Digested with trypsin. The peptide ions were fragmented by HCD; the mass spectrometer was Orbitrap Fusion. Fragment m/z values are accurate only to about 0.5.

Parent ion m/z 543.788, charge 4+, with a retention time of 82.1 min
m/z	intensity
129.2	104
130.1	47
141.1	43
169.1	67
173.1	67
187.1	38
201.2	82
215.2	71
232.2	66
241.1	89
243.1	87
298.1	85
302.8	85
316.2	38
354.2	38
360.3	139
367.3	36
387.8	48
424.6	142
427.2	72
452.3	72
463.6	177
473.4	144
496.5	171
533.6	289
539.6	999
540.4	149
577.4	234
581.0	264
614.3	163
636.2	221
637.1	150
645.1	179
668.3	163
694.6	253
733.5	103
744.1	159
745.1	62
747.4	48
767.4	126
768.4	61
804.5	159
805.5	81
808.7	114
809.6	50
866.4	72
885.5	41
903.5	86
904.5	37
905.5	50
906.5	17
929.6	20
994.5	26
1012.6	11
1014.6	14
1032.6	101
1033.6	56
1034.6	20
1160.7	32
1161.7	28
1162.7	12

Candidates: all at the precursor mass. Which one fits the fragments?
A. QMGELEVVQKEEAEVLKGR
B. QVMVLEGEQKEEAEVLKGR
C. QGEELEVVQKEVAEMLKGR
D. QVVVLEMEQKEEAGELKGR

C
The b and y ion matches total 6 for A, 6 for B, 25 for C and 7 for D.

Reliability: high
Fragment annotation: b2-NH3 169.1; y2-NH3 215.2; y2 232.2; b3-NH3 298.1; y5 2+ 302.8; y3 360.3; y6 2+ 367.3; b4-NH3 427.2; y8 2+ 452.3; y12 3+ 463.6; y4 473.4; y13 3+ 496.5; y15 3+ 577.4; y10 2+ 581.0; y11 2+ 645.1; b6-H2O 668.3; y12 2+ 694.6; y6 733.5; y13 2+ 744.1; b7-H2O 767.4; y7 804.5; y7 isotope 805.5; y14 2+ 808.7; b8-H2O 866.4; y8-H2O 885.5; y8 903.5; y8 isotope 904.5; b9 1012.6; y9 1032.6; y9 isotope 1033.6; y10 1160.7; y10 isotope 1161.7